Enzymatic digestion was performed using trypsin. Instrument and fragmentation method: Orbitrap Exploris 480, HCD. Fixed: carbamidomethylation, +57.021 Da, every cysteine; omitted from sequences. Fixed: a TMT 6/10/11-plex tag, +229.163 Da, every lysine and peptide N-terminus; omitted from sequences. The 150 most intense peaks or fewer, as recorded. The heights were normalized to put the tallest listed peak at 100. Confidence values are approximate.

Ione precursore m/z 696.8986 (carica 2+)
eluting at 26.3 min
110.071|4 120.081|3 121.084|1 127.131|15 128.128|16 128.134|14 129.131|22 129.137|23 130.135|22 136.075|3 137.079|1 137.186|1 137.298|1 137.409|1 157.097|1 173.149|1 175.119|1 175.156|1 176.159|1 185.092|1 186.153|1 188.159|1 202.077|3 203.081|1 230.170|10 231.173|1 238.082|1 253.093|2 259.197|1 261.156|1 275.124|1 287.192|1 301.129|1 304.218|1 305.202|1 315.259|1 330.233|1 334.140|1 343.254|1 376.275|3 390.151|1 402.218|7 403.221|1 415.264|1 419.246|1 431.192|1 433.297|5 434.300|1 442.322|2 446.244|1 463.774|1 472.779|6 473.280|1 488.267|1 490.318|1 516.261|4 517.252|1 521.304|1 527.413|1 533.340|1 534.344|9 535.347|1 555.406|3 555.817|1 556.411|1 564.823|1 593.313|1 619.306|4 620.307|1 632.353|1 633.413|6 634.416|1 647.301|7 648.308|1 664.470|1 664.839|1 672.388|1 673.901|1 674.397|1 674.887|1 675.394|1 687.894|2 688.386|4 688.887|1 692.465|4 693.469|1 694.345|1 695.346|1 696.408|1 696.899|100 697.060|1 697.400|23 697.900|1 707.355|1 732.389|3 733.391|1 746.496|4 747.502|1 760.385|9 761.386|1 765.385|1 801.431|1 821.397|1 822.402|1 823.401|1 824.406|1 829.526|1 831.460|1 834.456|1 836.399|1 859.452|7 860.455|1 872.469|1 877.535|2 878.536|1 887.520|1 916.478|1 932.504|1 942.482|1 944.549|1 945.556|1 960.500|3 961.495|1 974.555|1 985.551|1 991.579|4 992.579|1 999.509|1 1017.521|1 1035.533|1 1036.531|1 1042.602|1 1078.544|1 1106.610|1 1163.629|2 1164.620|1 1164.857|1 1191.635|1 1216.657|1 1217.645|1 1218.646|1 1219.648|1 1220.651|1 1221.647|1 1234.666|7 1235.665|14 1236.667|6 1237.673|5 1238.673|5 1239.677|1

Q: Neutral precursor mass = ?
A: M = (m/z − 1.00728) × 2 = 1391.783 Da.

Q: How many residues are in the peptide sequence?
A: Number of residues: 9.

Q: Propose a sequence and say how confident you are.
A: GDNMLVTGK (99%)

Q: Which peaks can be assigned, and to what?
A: 127.131 is reporter ion | 128.128 is reporter ion | 128.134 is reporter ion | 129.131 is reporter ion | 129.137 is reporter ion | 130.135 is reporter ion | 230.170 is tag ion | 231.173 is tag ion isotope | 259.197 is a1 | 287.192 is b1 | 376.275 is y1 | 402.218 is b2 | 403.221 is b2 isotope | 433.297 is y2 | 434.300 is y2 isotope | 488.267 is a3 | 516.261 is b3 | 534.344 is y3 | 535.347 is y3 isotope | 619.306 is a4 | 620.307 is a4 isotope | 633.413 is y4 | 634.416 is y4 isotope | 647.301 is b4 | 648.308 is b4 isotope | 687.894 is precursor-H2O^2 | 688.386 is precursor-NH3^2 | 688.887 is precursor-NH3^2 isotope | 696.899 is precursor^2 | 697.400 is precursor^2 isotope | 697.900 is precursor^2 2nd isotope | 732.389 is a5 | 733.391 is a5 isotope | 746.496 is y5 | 747.502 is y5 isotope | 760.385 is b5 | 761.386 is b5 isotope | 831.460 is a6 | 859.452 is b6 | 860.455 is b6 isotope | 877.535 is y6 | 878.536 is y6 isotope | 932.504 is a7 | 942.482 is b7-H2O | 960.500 is b7 | 961.495 is b7 isotope | 974.555 is y7-NH3 | 991.579 is y7 | 992.579 is y7 isotope | 999.509 is b8-H2O | 1017.521 is b8 | 1106.610 is y8

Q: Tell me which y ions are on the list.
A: y1, y2, y3, y4, y5, y6, y7 and y8.